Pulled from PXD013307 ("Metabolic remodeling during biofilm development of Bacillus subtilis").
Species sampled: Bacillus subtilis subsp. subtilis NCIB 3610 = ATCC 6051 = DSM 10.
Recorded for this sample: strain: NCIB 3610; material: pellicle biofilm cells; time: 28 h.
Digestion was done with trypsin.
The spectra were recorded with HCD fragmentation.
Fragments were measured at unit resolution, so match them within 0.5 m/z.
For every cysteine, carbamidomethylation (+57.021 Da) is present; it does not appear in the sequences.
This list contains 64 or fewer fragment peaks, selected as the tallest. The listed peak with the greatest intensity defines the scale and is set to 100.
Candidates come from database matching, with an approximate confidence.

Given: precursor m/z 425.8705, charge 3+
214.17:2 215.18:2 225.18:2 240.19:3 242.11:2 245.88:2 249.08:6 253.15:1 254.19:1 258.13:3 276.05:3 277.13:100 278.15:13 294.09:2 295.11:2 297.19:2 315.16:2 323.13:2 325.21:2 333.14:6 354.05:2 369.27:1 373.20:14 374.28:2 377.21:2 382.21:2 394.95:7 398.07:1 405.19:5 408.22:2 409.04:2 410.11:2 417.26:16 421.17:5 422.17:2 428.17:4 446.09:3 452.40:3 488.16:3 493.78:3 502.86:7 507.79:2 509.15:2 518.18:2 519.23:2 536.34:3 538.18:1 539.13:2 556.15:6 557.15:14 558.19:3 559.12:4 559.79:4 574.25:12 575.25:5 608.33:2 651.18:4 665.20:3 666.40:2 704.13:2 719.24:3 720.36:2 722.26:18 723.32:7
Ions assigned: 276.05 y2, 651.18 y5, 502.86 y8^2, 373.20 y3 or b4
Candidate: GTLTDHYDPTR
Assignment confidence: 90%
PTMs: none
Explained intensity: 8%
Residues the ladder does not order: G1-L3, T4-H6, Y7-P9, T10-R11